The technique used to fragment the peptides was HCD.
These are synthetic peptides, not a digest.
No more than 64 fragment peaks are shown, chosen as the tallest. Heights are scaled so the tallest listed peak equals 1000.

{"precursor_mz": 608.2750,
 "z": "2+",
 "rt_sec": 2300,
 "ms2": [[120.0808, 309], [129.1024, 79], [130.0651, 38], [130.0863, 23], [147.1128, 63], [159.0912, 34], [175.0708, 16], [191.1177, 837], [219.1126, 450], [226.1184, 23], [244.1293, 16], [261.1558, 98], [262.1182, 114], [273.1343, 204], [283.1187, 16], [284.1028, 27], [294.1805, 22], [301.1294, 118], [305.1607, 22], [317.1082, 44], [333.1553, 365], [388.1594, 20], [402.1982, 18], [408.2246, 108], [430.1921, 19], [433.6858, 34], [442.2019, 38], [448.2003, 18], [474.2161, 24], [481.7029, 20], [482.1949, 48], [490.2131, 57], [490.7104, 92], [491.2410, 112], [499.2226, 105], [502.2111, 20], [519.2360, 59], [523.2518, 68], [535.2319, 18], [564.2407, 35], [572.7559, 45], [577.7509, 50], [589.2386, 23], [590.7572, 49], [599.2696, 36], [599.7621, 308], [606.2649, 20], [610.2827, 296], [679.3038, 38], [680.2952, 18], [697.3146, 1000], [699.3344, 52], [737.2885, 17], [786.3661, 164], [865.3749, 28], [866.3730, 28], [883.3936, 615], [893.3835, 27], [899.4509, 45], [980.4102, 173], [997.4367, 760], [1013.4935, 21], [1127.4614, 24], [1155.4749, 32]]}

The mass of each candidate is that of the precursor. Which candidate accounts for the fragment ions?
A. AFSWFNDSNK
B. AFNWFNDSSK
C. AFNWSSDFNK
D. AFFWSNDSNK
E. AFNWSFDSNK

C - AFNWSSDFNK. In terms of matched b and y ions, the counts are 6 for A, 10 for B, 15 for C, 6 for D and 13 for E.

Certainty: 99%
What each peak is:
F immonium	120.0808
y1-18	129.1024
y1-17	130.0863
y1	147.1128
W immonium	159.0912
int(SS)	175.0708
a2	191.1177
b2	219.1126
y2-17	244.1293
y2	261.1558
int(FN)	262.1182
int(NW-28)	273.1343
int(NW)	301.1294
a3	305.1607
b3	333.1553
int(NWS)	388.1594
y3	408.2246
y7-17^2	433.6858
y7^2	442.2019
int(FNW)	448.2003
y8-18^2	490.2131
y8-17^2	490.7104
a4	491.2410
y8^2	499.2226
b4-17	502.2111
b4	519.2360
y4	523.2518
int(FNWS)	535.2319
y9-17^2	564.2407
y9^2	572.7559
b5-17	589.2386
parent-18^2	599.2696
parent-17^2	599.7621
b5	606.2649
y5	610.2827
y6-18	679.3038
y6	697.3146
y7-18	865.3749
y7-17	866.3730
y7	883.3936
y8-17	980.4102
y8	997.4367
Likely also present: DSNLSFEEFK, 2+, precursor 608.28. Ions: y2 294.1805, b3 317.1082, b4 430.1921, y5 699.3344, y6 786.3661, y7 899.4509, y8 1013.4935